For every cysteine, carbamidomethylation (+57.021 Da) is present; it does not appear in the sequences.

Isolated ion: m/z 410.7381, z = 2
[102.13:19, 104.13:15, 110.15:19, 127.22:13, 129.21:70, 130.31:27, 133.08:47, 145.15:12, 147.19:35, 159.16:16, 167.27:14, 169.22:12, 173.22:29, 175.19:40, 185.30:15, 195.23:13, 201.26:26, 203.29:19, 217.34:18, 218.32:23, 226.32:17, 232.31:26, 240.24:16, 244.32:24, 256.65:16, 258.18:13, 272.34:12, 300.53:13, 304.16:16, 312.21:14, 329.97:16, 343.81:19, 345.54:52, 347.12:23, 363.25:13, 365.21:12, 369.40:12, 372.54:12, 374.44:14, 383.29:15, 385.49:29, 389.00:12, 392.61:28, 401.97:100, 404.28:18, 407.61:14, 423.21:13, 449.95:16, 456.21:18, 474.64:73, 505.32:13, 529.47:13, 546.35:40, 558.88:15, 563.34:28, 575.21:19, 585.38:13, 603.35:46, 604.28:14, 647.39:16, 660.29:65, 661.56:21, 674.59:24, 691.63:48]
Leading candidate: TVGLFAGR
Estimated confidence: 95%
Modified residues: none; Monoisotopic mass: 819.4603 Da; Mass error: +1.7 ppm; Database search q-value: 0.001; Taxon: Homo sapiens
Fragment assignments:
401.97: parent-H2O(2+)
175.19: y1
173.22: a2
563.34: y5
201.26: b2
232.31: y2
240.24: b3-H2O
258.18: b3

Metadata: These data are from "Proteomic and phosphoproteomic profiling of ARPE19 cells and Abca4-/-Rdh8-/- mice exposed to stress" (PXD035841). Species in the dataset: Homo sapiens and Mus musculus. Experimental condition: genotype: Abca4-/-Rdh8-/- double knockout; material: retina. The enzyme used for digestion was trypsin. The instrument in this experiment was Orbitrap Fusion Lumos; ions were fragmented by HCD. Fragment m/z values are accurate only to about 0.5.